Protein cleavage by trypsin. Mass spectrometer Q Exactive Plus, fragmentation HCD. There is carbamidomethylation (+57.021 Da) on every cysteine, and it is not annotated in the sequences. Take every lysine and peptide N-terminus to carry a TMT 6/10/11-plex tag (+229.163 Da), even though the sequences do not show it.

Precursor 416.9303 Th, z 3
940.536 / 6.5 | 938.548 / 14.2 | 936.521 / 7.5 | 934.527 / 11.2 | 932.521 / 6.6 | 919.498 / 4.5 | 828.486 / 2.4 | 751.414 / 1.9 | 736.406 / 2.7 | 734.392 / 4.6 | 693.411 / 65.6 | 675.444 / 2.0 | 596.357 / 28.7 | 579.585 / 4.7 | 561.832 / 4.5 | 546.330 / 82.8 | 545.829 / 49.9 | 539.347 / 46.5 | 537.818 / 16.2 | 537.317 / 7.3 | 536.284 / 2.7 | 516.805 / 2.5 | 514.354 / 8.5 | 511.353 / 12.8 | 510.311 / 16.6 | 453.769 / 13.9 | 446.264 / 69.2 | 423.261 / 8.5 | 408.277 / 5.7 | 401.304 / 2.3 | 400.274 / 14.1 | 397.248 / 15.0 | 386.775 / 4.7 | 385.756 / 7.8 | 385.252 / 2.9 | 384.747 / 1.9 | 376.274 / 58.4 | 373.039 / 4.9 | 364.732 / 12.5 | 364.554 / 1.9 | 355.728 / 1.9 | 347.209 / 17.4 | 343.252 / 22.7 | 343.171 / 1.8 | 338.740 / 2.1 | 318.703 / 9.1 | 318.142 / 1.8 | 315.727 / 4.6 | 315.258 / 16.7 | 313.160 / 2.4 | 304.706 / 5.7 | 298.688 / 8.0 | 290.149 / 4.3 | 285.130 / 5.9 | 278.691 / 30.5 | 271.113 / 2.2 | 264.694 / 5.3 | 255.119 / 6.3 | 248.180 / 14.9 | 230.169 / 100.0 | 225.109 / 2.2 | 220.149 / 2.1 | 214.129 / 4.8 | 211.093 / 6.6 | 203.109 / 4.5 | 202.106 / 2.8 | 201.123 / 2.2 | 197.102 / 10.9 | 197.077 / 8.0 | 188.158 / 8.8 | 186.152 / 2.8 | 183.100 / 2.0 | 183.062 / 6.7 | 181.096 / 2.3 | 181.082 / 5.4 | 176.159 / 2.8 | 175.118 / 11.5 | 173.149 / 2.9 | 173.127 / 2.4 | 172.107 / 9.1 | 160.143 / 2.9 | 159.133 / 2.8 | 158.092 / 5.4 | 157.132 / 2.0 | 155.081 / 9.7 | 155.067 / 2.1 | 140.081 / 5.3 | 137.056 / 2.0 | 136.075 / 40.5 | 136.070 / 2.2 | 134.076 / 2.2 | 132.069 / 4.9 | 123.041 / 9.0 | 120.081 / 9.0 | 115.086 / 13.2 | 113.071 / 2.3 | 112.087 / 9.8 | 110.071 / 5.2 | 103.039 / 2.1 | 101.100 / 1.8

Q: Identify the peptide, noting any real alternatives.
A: IGRPGYK - 99%

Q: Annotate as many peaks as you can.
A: intact tag = 230.169, y4 = 693.411, y1 = 376.274, imm(Y) = 136.075, b3++ = 278.691, y3 = 596.357, b1 = 343.252, y4++ = 347.209, a1 = 315.258, b2 = 400.274, y6++ = 453.769, imm(R-NH3) = 112.087, b4-NH3++ = 318.703, b5++ = 355.728, int PGY = 318.142

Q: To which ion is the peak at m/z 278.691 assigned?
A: m/z 278.691, ion b3++, the first 3 residues (IGR), charge 2+.

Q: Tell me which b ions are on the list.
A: b1, b2, b3 and b5.

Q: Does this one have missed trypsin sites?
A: No missed sites.